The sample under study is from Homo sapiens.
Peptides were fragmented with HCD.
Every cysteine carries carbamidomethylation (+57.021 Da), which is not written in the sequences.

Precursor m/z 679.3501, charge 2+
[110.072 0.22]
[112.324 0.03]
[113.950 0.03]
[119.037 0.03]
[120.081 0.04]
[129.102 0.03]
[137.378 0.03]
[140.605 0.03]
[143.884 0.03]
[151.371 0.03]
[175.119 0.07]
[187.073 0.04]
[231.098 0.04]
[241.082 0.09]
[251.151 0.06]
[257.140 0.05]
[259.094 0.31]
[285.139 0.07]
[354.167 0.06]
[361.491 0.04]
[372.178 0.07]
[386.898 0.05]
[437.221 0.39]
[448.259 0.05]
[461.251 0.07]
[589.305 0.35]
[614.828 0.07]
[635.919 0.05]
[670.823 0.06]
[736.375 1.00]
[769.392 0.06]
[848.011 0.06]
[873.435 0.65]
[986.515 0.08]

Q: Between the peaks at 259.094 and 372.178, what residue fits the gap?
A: It works out to 113.084, which fits leucine or isoleucine (L/I) (residue mass 113.084).

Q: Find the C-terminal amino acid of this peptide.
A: That is arginine (R).

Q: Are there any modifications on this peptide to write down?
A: No modifications to list.

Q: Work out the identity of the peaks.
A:
110.072 → H immonium
120.081 → F immonium
175.119 → y1
231.098 → a2
241.082 → b2-18
251.151 → int LH
259.094 → b2
354.167 → b3-18
372.178 → b3
437.221 → y7(2+)
461.251 → y4
589.305 → y5
614.828 → y10(2+)
736.375 → y6
769.392 → b6
873.435 → y7
986.515 → y8

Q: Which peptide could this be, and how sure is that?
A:
1. EELLHFQASQR - 99%

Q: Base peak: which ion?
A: The ion y6 accounts for m/z 736.375: the last 6 residues (FQASQR), charge 1+.

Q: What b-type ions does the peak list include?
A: b2, b3 and b6.

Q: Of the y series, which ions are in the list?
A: y1, y4, y5, y6, y7, y8 and y10.

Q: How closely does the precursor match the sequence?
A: Calculated m/z: 679.3466; error: +5.2 ppm.